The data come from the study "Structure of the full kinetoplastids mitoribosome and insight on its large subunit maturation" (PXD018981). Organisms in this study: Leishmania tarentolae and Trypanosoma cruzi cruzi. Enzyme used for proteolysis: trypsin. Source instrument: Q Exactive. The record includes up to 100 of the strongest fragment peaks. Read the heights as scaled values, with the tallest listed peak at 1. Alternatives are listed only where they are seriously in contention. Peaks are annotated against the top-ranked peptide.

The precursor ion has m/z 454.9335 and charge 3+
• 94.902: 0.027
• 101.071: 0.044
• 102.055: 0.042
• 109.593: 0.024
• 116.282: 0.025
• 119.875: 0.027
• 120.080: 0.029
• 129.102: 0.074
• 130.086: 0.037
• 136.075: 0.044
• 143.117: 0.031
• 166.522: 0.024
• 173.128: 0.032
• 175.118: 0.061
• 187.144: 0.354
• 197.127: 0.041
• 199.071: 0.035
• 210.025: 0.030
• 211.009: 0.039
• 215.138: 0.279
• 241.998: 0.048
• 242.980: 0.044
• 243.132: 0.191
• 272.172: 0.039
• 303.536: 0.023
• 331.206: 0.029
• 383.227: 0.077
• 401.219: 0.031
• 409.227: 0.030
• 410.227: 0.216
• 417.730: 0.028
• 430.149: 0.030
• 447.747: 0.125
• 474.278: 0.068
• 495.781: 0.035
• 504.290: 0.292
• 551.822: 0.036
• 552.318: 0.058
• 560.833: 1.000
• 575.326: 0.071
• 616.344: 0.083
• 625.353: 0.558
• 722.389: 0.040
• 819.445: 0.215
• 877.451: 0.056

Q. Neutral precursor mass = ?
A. 1361.779 Da. Working: subtract the proton mass 1.00728 from the m/z, then multiply by 3.

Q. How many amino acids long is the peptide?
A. Peptide length = 11 residues.

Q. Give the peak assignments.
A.
175.12  y1
272.17  y2
409.23  y3
383.23  y6^2+
447.75  y7^2+
504.29  y8^2+
560.83  y9^2+
625.35  y10^2+
243.13  b2
877.45  y7-NH3
495.78  y8-NH3^2+
551.82  y9-H2O^2+
552.32  y9-NH3^2+
616.34  y10-H2O^2+
215.14  a2
102.06  immonium E

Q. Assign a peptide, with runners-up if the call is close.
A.
#1 LELLESIRHPR (prob. 0.99)

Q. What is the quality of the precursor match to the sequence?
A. The mass error is +0.5 ppm, as the calculated m/z is 454.9333.